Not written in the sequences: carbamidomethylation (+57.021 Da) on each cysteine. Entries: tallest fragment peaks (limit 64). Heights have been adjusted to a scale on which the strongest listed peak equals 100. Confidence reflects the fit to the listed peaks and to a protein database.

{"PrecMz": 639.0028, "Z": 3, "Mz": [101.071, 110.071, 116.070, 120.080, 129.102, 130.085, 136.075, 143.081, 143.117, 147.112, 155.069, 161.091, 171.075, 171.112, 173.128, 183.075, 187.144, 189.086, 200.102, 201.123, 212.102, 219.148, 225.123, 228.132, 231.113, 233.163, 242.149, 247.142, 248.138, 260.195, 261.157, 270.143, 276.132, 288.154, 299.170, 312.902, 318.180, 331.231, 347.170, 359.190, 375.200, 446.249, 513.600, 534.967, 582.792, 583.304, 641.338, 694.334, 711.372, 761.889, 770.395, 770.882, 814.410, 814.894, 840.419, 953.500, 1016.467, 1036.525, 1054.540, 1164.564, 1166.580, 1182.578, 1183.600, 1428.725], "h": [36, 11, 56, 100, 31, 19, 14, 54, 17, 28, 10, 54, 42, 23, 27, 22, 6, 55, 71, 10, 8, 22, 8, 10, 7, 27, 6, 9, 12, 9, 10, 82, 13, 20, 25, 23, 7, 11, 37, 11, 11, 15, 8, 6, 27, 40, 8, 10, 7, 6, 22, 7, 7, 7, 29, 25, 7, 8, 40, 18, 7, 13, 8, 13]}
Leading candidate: STVAQFVQTLEQHDALK
P(correct): 0.99
Error: +1.0 ppm
Backbone bonds with an ion: 13 of 16
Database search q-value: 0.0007
Neutral mass: 1913.987 Da
Order not fixed by the main ion series: S1-T2, V7-Q8, Q12-H13
Explained peaks: [(101.071, "immonium Q"), (110.071, "immonium H"), (120.080, "immonium F"), (129.102, "y1-H2O"), (130.085, "y1-NH3"), (143.117, "internal VA-CO"), (147.112, "y1"), (161.091, "a2"), (171.075, "b2-H2O"), (171.112, "internal VA"), (173.128, "internal TV-CO"), (189.086, "b2"), (200.102, "internal AQ"), (201.123, "internal TV"), (219.148, "internal FV-CO"), (228.132, "internal VQ"), (247.142, "internal FV"), (248.138, "internal QF-CO"), (260.195, "y2"), (270.143, "b3-H2O"), (276.132, "internal QF"), (288.154, "b3"), (299.170, "internal VAQ"), (331.231, "y3"), (347.170, "internal AQF"), (359.190, "b4"), (375.200, "internal QFV"), (446.249, "y4"), (582.792, "y10-H2O++"), (583.304, "y10-NH3++"), (641.338, "y11++"), (694.334, "y6-NH3"), (711.372, "y6"), (770.395, "y13-NH3++"), (814.410, "y14++"), (840.419, "y7"), (953.500, "y8"), (1036.525, "y9-H2O"), (1054.540, "y9"), (1428.725, "y12")]

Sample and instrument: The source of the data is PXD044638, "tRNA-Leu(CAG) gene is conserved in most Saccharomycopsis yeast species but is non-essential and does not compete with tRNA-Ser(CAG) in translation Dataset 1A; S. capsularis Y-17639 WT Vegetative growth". The sample was prepared from Saccharomycopsis capsularis. Recorded for this sample: strain: NRRL Y-17639; genotype: wild type; material: cells; medium: YPD agar; time: vegetative growth, 3 days. The peptides come from proteins digested with trypsin. The instrument in this experiment was Q Exactive. Charge deconvolution was applied to those fragments whose charge was readable.